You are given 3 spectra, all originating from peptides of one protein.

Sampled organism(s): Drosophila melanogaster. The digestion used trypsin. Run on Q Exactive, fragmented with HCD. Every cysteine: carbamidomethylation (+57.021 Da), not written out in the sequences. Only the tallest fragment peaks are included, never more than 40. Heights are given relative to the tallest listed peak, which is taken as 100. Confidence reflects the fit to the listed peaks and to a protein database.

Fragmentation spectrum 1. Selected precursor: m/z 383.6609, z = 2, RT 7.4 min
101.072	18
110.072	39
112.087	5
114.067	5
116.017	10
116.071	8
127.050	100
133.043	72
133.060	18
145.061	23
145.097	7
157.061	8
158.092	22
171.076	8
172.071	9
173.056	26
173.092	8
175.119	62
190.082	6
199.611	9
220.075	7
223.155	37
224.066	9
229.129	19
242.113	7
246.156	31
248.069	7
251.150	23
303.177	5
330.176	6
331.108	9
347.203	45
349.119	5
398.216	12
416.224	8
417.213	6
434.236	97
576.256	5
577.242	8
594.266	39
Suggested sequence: GDCSTAR (prob. 0.99)
Ion assignments: 112.087 immonium R-NH3 | 133.043 immonium C(cam) | 145.061 a2 | 145.097 int. TA-CO | 158.092 y1-NH3 | 173.056 b2 | 173.092 int. TA | 175.119 y1 | 220.075 int. CS-CO | 229.129 y2-NH3 | 246.156 y2 | 248.069 int. CS | 330.176 y3-NH3 | 331.108 int. CST-H2O | 347.203 y3 | 349.119 int. CST | 416.224 y4-H2O | 417.213 y4-NH3 | 434.236 y4 | 576.256 y5-H2O | 577.242 y5-NH3 | 594.266 y5

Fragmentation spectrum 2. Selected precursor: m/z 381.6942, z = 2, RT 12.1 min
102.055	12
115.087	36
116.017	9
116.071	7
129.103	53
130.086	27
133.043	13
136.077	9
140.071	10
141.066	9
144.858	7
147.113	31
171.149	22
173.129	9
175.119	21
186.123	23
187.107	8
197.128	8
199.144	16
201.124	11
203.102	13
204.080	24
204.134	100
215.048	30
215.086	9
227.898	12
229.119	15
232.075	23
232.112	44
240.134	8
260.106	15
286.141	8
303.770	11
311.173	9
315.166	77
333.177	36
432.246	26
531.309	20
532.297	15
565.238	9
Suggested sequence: ACVVEGK (prob. 0.99)
Ion assignments: 102.055 immonium E | 129.103 y1-H2O | 130.086 y1-NH3 | 133.043 immonium C(cam) | 147.113 y1 | 171.149 int. VV-CO | 186.123 y2-H2O | 187.107 y2-NH3 | 199.144 int. VV | 201.124 int. VE-CO | 204.080 a2 | 204.134 y2 | 229.119 int. VE | 232.075 b2 | 232.112 int. CV-CO | 260.106 int. CV | 286.141 int. VEG | 315.166 y3-H2O | 333.177 y3 | 432.246 y4 | 531.309 y5

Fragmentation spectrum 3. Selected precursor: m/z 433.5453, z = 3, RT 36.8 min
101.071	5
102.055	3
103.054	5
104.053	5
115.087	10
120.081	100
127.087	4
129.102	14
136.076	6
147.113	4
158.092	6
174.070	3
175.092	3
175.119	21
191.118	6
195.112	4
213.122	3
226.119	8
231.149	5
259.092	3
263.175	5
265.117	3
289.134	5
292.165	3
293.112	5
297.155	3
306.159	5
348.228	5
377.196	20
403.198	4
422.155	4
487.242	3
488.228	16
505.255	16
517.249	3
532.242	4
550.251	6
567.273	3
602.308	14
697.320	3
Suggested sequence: KYEEFPQAMR (prob. 0.99)
Ion assignments: 101.071 immonium Q | 102.055 immonium E | 104.053 immonium M | 120.081 immonium F | 136.076 immonium Y | 158.092 y1-NH3 | 175.119 y1 | 226.119 int. PQ | 259.092 int. EE | 265.117 int. YE-CO | 289.134 y2-NH3 | 292.165 b2 | 293.112 int. YE | 297.155 int. PQA | 306.159 y2 | 377.196 y3 | 403.198 b3-H2O | 422.155 int. YEE | 487.242 y4-H2O | 488.228 y4-NH3 | 505.255 y4 | 532.242 b4-H2O | 550.251 b4 | 602.308 y5 | 697.320 b5

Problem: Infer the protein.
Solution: GH15296p (Scp1, Q8MSI2).

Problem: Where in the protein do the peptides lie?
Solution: ACVVEGK (37-43), GDCSTAR (44-50), KYEEFPQAMR (94-103).

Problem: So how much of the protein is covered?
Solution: Residues covered: 24; residues in the protein: 189; coverage: 13%.